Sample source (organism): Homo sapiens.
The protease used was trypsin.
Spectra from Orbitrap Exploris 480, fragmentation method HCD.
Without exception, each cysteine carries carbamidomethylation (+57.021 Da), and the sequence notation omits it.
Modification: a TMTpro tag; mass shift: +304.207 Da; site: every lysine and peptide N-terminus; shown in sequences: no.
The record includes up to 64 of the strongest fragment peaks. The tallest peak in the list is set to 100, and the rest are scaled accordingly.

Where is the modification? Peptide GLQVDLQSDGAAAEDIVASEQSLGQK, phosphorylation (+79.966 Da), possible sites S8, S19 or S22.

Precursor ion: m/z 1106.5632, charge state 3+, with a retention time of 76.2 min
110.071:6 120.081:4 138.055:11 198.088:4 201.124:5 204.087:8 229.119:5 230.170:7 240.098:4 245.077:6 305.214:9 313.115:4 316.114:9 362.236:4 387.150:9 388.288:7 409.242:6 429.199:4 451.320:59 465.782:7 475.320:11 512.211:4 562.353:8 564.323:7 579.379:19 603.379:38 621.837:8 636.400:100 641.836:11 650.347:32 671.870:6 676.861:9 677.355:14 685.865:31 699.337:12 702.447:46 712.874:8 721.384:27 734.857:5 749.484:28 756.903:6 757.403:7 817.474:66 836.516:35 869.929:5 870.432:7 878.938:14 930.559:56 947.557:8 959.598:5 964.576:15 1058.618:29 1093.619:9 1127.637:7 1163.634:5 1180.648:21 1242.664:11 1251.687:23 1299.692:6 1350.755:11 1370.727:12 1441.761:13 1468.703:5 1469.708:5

For y8 at 1180.648, y9 at 1251.687 and y10 at 1350.755, S8 gives a match and placement on S19 gives none. y5 at 836.516, y8 at 1180.648 and y9 at 1251.687 will fit S8 but will not fit S22. The peptide is GLQVDLQS[Phospho]DGAAAEDIVASEQSLGQK; the site is S8.

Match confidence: very strong, 99%
Identified fragments: internal SL = 201.124 | internal DL = 229.119 | internal ED = 245.077 | cleaved tag = 305.214 | internal AED = 316.114 | b1 = 362.236 | internal AAED = 387.150 | internal AEDI = 429.199 | y1 = 451.320 | b2 = 475.320 | y2-NH3 = 562.353 | y2 = 579.379 | b3 = 603.379 | y3 = 636.400 | b4 = 702.447 | y4 = 749.484 | b5 = 817.474 | y5 = 836.516 | b6 = 930.559 | y6-NH3 = 947.557 | y6 = 964.576 | b7 = 1058.618 | y7 = 1093.619 | b8-H3PO4 = 1127.637 | y8-NH3 = 1163.634 | y8 = 1180.648 | b9-H3PO4 = 1242.664 | y9 = 1251.687 | b10-H3PO4 = 1299.692 | y10 = 1350.755 | b11-H3PO4 = 1370.727 | b12-H3PO4 = 1441.761 | b11 = 1468.703 | b11 13C = 1469.708